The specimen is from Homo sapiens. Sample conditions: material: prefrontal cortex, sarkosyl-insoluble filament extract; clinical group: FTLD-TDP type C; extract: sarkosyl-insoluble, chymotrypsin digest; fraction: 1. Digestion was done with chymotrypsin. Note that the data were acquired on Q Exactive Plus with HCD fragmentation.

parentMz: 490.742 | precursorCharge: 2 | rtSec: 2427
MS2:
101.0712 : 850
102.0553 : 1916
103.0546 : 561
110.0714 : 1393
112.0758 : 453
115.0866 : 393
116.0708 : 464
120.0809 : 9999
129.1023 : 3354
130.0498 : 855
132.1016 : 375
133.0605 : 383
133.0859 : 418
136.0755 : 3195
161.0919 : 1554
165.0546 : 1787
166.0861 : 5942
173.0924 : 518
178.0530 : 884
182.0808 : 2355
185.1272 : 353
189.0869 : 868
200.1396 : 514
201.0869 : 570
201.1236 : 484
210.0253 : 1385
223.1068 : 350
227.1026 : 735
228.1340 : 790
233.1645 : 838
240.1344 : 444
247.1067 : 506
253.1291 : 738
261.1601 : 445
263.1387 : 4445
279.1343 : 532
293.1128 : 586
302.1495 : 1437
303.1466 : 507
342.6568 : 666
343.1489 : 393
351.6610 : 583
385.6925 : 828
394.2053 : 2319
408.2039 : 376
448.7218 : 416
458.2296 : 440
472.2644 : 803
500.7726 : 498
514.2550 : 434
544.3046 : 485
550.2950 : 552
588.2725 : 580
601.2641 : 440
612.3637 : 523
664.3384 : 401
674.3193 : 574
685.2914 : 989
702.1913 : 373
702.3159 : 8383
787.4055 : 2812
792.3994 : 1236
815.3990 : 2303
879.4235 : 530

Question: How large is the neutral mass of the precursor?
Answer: It is 979.469 Da, since (m/z − 1.00728) × 2 gives that value.

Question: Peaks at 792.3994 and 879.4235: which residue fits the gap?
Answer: The peaks are 87.0241 apart, matching serine (S) with residue mass 87.0320.

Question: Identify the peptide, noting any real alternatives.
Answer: TSQRDNIF (prob. 0.99)

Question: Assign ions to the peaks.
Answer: 101.07 imm Q, 120.08 imm F, 161.09 a2, 166.09 y1, 189.09 b2, 200.14 internal NI-CO, 228.13 internal NI, 261.16 y2-H2O, 342.66 b6-H2O^2, 343.15 b6-NH3^2, 351.66 b6^2, 408.20 b7^2, 588.27 b5, 664.34 y5, 674.32 a6, 685.29 b6-NH3, 702.32 b6, 787.41 a7, 792.40 y6, 815.40 b7, 879.42 y7